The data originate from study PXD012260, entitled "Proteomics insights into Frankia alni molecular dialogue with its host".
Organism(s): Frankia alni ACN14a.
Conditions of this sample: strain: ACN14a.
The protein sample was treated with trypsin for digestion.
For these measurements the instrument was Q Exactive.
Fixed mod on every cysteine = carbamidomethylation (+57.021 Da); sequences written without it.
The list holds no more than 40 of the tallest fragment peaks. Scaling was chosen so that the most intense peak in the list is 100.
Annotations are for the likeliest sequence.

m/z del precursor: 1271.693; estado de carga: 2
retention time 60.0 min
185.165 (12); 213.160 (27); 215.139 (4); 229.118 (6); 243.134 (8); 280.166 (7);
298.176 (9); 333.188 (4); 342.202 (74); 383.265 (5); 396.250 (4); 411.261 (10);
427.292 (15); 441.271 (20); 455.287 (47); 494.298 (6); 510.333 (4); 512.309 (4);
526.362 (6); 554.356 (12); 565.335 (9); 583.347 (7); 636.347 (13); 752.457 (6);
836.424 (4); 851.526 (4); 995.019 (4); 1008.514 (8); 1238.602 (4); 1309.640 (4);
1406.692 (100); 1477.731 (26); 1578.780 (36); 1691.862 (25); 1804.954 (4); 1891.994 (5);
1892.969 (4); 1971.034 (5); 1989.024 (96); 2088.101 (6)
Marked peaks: y3 +TGR at 333.188; y6 +GFV at 636.347; y8 +AE at 836.424; y10 +TA at 1008.514; y12 +TE at 1238.602; y13 +A at 1309.640; y14 +P at 1406.692; y15 +A at 1477.731; y16 +T at 1578.780; y17 +L at 1691.862; y18 +L at 1804.954; y19 +S at 1891.994; y20 +P at 1989.024; y20++ at 995.019; y21 +V at 2088.101; b2 +LV at 213.160; b3 +E at 342.202; b4 +I at 455.287; b5 +V at 554.356; b8 +PSL at 851.526; y20-H2O at 1971.034; a2 at 185.165; a4 at 427.292; a5 at 526.362; internal LT at 215.139; internal VE at 229.118; internal EI at 243.134; internal PSL-H2O at 280.166; internal PSL at 298.176; internal PSLL at 411.261; internal VEIV at 441.271; internal PSLLT at 512.309; internal PSLLTA at 583.347
Proposed peptide: LVEIVPSLLTAPATETAAEGFVTGR (prob. 0.99)
Formula: C114H188N28O37
Backbone bonds with an ion: 16 of 24
From protein: 3-hydroxybutyryl-CoA dehydrogenase (Beta-hydroxybutyryl-CoA dehydrogenase) (BHBD) (FRAAL1983, Q0RPA0)
Residues: 184-208
Order not shown by the fragments: L1-V2, T14-E15, T16-A17, A18-E19, G20-V22, T23-R25